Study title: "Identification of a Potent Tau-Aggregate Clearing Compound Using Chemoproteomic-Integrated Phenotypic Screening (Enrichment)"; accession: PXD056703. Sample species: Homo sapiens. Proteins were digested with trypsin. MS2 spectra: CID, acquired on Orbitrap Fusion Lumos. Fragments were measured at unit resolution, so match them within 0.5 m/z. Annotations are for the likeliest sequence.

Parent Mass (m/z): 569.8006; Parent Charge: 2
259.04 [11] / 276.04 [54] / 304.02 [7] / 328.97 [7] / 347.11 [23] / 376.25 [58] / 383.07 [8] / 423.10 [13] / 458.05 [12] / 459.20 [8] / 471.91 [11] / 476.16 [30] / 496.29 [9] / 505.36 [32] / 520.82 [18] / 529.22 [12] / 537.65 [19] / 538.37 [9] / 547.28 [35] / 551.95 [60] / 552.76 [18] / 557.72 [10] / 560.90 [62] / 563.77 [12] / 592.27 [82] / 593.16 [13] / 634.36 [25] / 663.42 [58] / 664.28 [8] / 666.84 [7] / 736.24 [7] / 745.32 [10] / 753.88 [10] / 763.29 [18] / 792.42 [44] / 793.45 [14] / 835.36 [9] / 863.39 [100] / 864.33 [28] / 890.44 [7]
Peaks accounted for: y1 +K[TMT6plex] at 376.25, y2 +E at 505.36, y3 +S at 592.27, y4 +A at 663.42, y5 +E at 792.42, y6 +A at 863.39, y7²⁺ +Q at 496.29, b2 +FQ at 276.04, b3 +A at 347.11, b4 +E at 476.16, b5 +A at 547.28, b6 +S at 634.36, b7 +E at 763.29, b2-NH3 at 259.04, b3-H2O at 328.97, b4-H2O at 458.05, b5-H2O at 529.22, b7-H2O at 745.32, precursor-H2O²⁺ at 560.90, y3 M+1 at 593.16, y4 M+1 at 664.28, y5 M+1 at 793.45, y6 M+1 at 864.33
Putative peptide: FQAEASEK[TMT6plex]
Conf.: near certain
Mods: a TMT 6/10/11-plex tag on K8
Formula: C47[13C]4H80N11[15N]O17
Calculated mass: 1137.5869 Da
Precursor mass error: -0.2 ppm
Taxon: Homo sapiens
Measured neutral mass: 1137.587 Da